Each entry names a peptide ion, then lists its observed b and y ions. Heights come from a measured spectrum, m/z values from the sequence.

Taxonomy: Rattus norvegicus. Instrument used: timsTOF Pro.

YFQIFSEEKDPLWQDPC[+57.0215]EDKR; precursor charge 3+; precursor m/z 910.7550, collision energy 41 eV
311.139, 100 (b2)
402.687, 88 (y6++)
439.198, 54 (b3)
552.282, 55 (b4)
699.350, 52 (b5)
722.338, 71 (y11++)
804.367, 26 (y6)
908.420, 90 (y14++)
919.394, 36 (y7)
1016.457, 75 (y16++)
1047.452, 20 (y8)

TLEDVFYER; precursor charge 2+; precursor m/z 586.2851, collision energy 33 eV
304.162, 65 (y2)
459.209, 76 (b4)
467.225, 35 (y3)
614.293, 76 (y4)
713.362, 100 (y5)
828.389, 66 (y6)
957.431, 77 (y7)

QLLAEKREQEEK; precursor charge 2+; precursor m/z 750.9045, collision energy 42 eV
242.150, 100 (b2)
276.155, 35 (y2)
355.234, 41 (b3)
426.271, 24 (b4)
555.314, 13 (b5)
818.400, 29 (y6)
946.495, 67 (y7)
1075.538, 19 (y8)
1096.611, 14 (b9)
1146.575, 32 (y9)
1225.654, 22 (b10)
1259.659, 28 (y10)
1372.743, 16 (y11)

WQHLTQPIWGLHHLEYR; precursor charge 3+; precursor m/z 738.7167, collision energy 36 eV
338.182, 63 (y2)
359.188, 71 (y5++)
397.701, 56 (b6++)
427.717, 100 (y6++)
446.227, 95 (b7++)
452.204, 39 (b3)
467.225, 63 (y3)
484.259, 98 (y7++)
565.288, 46 (b4)
662.352, 68 (y10++)
710.878, 24 (y11++)
717.368, 73 (y5)
794.394, 51 (b6)
825.431, 50 (y13++)
854.427, 74 (y6)
874.463, 59 (b14++)
881.973, 49 (y14++)
938.984, 90 (b15++)
950.502, 55 (y15++)
1004.531, 59 (b8)
1024.532, 38 (y8)
1210.612, 21 (y9)